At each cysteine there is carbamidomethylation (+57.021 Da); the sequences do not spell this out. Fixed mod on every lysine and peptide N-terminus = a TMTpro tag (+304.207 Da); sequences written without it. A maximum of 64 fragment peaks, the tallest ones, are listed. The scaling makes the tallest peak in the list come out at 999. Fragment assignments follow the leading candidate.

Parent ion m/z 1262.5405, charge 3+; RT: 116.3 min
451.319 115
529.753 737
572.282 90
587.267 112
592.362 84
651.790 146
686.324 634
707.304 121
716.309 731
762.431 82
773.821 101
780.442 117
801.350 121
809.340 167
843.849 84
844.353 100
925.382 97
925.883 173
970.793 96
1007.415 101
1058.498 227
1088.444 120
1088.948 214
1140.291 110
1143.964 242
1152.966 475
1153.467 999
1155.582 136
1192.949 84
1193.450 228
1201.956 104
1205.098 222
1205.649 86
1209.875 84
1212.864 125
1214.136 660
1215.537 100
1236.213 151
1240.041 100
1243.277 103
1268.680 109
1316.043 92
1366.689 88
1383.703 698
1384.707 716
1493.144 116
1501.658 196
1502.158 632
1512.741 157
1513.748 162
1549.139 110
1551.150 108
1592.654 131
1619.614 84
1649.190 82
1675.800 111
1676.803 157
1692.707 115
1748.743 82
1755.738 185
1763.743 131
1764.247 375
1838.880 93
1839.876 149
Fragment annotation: 572.282 [y4], 686.324 [y5 +N], 801.350 [y6 +D], 1058.498 [y8 +TR], 529.753 [y8 2+], 587.267 [y9 2+ +D], 651.790 [y10 2+ +E], 716.309 [y11 2+ +E], 773.821 [y12 2+ +D], 809.340 [y13 2+ +A], 1201.956 [y18 2+], 592.362 [b3 +SLS], 780.442 [b5 +ST], 1268.680 [b9], 1383.703 [b10 +D], 1512.741 [b11 +E], 1675.800 [b12 +Y], 1838.880 [b13 +Y], 1493.144 [b22 2+], 707.304 [y11-H2O 2+], 843.849 [y14-H3PO4 2+], 925.382 [y15-H3PO4 2+], 1088.444 [y17-H3PO4 2+], 1152.966 [y18-H3PO4 2+], 1192.949 [y18-H2O 2+], 1193.450 [y18-NH3 2+], 762.431 [b5-H2O], 1366.689 [b10-NH3], 1501.658 [b23-H3PO4 2+], 844.353 [y14-H3PO4 2+ iso1], 925.883 [y15-H3PO4 2+ iso1], 1088.948 [y17-H3PO4 2+ iso1], 1153.467 [y18-H3PO4 2+ iso1], 1384.707 [b10 iso1], 1502.158 [b23-H3PO4 2+ iso1], 1513.748 [b11 iso1], 1676.803 [b12 iso1], 1839.876 [b13 iso1]
Likeliest peptide: SLSSTFNNIDEYYYS[Phospho]ADEEDTRDNSFYR
Match confidence: 99%
Mods: phosphorylation on S15; Elemental formula: C155[13C]7H231N38[15N]2O63P; Calculated mass: 3784.6015 Da; Precursor error: -0.5 ppm; Intensity explained: 71%; Organism: Plasmodium falciparum; Observed mass: 3784.600 Da

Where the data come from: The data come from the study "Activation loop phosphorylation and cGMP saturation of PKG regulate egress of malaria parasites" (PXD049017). Source species: Plasmodium falciparum 3D7. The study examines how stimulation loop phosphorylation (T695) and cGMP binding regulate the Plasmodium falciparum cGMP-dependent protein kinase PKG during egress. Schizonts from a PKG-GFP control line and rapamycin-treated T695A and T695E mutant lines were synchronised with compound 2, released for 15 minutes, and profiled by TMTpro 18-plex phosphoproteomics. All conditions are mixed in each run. Recorded for this sample: strain: 3D7; material: schizonts; treatment: compound 2 for 2 h then washout for 15 min; extract: phosphopeptides (SMOAC TiO2 and Fe-NTA), high pH reversed-phase fraction; tmt mix: PKG-GFP control, pkg T695A and pkg T695E lines (rapamycin treated), 3 biological x 2 technical replicates; fraction: 4. The proteins were cleaved with trypsin. Fragmentation: CID; instrument: Orbitrap Eclipse.